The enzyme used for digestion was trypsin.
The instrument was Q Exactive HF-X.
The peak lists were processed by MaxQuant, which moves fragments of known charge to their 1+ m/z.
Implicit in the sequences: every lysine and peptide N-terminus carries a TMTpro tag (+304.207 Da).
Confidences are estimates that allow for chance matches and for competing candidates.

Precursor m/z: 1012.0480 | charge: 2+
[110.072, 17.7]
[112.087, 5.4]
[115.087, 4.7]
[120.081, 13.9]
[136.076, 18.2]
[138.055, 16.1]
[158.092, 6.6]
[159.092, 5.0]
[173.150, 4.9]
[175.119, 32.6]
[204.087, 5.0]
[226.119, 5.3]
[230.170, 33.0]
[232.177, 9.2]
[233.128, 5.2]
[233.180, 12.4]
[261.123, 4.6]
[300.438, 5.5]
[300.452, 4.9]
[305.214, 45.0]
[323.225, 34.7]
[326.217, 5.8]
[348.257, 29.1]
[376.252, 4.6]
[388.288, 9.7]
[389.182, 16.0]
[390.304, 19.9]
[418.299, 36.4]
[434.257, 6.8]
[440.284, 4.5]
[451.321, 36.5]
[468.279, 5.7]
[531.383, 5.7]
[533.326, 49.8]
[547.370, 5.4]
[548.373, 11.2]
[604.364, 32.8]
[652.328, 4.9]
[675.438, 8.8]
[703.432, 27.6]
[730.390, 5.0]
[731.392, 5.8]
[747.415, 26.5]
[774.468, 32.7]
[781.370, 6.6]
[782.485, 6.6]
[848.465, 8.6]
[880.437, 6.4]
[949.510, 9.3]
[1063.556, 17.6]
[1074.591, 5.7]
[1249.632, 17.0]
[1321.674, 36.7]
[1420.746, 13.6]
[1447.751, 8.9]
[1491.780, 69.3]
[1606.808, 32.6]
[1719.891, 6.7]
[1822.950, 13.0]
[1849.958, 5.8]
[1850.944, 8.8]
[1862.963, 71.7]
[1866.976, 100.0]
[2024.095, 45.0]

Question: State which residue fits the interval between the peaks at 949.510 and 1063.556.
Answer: The gap equals 114.046 and corresponds to asparagine (N), which has a residue mass of 114.043.

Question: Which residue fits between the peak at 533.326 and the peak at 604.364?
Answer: The gap comes to 71.038. The residue that fits is alanine (A), residue mass 71.037.

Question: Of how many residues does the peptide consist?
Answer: It has 15 residues.

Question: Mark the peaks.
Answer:
ion	m/z
y1	175.12
y6	747.42
y7	848.47
y8	949.51
y9	1063.56
y10	1249.63
b1	418.30
b2	533.33
b3	604.36
b4	703.43
b5	774.47
b7	1074.59
y1-NH3	158.09
y6-NH3	730.39
y11-NH3^2+	652.33
a1	390.30
a4	675.44
internal PYQ	389.18
R-NH3 immonium	112.09
Y immonium	136.08
W immonium	159.09
tag ion	305.21

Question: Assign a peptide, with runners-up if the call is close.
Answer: IDAVAWNTTPYQLAR [99%]

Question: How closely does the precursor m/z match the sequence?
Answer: Theoretical m/z 1012.0502; mass error -2.2 ppm.

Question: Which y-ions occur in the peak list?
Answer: y1, y6, y7, y8, y9 and y10.

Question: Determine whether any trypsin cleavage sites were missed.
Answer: Zero missed sites.

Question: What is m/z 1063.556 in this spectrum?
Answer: The peak at m/z 1063.556 comes from y9, that is, the last 9 residues (NTTPYQLAR), charge 1+.